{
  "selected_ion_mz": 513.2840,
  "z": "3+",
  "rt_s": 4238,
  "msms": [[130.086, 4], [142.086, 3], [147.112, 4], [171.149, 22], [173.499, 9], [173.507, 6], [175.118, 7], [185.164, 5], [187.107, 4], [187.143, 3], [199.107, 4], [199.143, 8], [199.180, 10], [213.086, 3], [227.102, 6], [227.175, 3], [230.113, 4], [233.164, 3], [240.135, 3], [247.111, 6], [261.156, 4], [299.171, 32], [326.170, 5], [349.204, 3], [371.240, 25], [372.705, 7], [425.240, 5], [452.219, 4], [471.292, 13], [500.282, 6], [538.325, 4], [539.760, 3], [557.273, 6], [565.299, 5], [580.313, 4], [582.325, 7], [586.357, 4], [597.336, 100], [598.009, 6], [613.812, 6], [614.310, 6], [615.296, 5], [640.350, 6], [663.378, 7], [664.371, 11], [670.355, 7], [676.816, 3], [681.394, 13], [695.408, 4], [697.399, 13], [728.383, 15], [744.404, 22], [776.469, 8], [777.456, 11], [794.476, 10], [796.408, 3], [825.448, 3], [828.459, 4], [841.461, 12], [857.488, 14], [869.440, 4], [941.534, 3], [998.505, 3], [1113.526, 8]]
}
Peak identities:
* 171.149 = a2
* 471.292 = y4
* 199.143 = b2
* 1113.526 = y9
* 670.355 = y11 2+
* 614.310 = y10 2+ isotope
* 613.812 = y10 2+
* 557.273 = y9 2+
* 147.112 = y1
* 130.086 = y1-NH3
* 261.156 = y2
* 998.505 = y8
Sequence: VVLLDENFHPLNK (99%)
Modified residues: none; Share of listed intensity explained: 16%; Bonds covered: 7 of 12; Neutral mass: 1536.830 Da; Order not shown by the fragments: E6-H9, P10-L11

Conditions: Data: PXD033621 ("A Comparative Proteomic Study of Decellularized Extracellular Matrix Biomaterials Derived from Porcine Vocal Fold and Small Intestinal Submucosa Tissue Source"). Sample: Sus scrofa. Sample details: material: vocal fold; treatment: decellularized. The digest was prepared with trypsin. MS instrument: Orbitrap Fusion.